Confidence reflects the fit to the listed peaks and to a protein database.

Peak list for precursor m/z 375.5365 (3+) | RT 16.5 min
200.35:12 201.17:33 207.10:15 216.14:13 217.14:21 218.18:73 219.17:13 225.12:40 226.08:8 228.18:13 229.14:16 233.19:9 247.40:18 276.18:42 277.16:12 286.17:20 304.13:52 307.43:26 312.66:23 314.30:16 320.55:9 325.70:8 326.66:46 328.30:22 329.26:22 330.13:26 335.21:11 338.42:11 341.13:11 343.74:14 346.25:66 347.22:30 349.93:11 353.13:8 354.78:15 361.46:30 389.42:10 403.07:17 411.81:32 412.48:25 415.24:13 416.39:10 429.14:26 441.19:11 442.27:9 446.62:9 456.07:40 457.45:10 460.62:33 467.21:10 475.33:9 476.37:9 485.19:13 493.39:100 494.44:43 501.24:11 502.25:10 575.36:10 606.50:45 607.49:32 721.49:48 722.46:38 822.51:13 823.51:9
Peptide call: NTSTDLFKAK
Certainty: 99%
Other possibilities: none close
Molecular formula: C49H81N13O17; Intensity explained: 41%; Cleavages seen: 7 of 9; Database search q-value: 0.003; From protein: Myosin-4 (unc-54, P02566); Protein positions: 1485-1494; Precursor neutral mass: 1123.588 Da; Order not fixed by the main ion series: N1-T2, A9-K10
Ions assigned:
- 216.14: b_2
- 218.18: y_2
- 247.40: y_4++
- 286.17: b_3-NH3
- 304.13: y_5++ or y_8+++
- 328.30: y_3-H2O
- 346.25: y_3
- 353.13: y_6-NH3++
- 361.46: y_6++
- 411.81: y_7++
- 475.33: y_4-H2O
- 493.39: y_4
- 494.44: y_4 M+1
- 501.24: b_5-H2O
- 606.50: y_5
- 721.49: y_6
- 822.51: y_7

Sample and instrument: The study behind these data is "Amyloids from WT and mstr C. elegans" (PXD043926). Sampled organism(s): Caenorhabditis elegans. Conditions of this sample: strain: N2; genotype: wild type; material: whole worms; time: young adult; extract: amyloid enrichment (water-recovered, NaCl-precipitated insoluble fraction). Protein digestion was performed with trypsin. Fragmentation: HCD; instrument: Orbitrap Fusion Lumos. Expect fragment mass errors of up to 0.5 m/z.